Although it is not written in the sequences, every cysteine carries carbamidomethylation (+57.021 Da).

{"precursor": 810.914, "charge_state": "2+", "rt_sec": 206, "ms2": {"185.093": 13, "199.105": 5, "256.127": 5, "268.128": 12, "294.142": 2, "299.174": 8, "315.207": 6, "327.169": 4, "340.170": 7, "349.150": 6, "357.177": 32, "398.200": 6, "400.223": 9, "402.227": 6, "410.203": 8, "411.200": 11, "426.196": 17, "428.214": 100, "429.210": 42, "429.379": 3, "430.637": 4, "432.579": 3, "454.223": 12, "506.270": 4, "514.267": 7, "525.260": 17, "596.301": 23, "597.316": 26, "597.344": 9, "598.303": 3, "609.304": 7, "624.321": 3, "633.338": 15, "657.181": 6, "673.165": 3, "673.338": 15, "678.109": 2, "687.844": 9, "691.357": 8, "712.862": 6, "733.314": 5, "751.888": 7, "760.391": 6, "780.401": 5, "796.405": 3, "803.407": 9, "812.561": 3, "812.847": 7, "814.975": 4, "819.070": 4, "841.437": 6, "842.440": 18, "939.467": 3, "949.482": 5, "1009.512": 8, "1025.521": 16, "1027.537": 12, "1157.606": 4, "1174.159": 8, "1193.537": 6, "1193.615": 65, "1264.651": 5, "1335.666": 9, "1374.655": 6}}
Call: TPSAAPAPSPAPAQETK
Conf.: confident, 99%
Calculated mass: 1619.8155 Da
Taxon: Acetivibrio thermocellus
Specificity: one end was not made by the enzyme
Order not shown by the fragments: P8-S9, P10-K17
Annotation:
ion	m/z
b5	428.214
y12	1193.615
b4	357.177
y12(2+)	597.316
b7	596.301
b6	525.260
int(PAQE)	426.196
y10	1025.521
int(PS)	185.093
b12-18	1027.537
b3-18	268.128
y14	1335.666
b5-18	410.203
y16-17(2+)	751.888
y8	841.437
y16(2+)	760.391
b2	199.105
b9	780.401
y13	1264.651
int(PSA)	256.127
y13-17(2+)	624.321

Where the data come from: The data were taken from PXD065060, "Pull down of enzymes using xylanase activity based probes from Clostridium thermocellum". The sample was obtained from Acetivibrio thermocellus DSM 2360. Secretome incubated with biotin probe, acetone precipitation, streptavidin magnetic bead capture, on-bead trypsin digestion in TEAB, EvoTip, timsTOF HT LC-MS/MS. Sample details: strain: DSM 2360; material: secretome; medium: MTC medium with cellobiose. Cleavage enzyme: trypsin. Mass spectrometer used: timsTOF HT.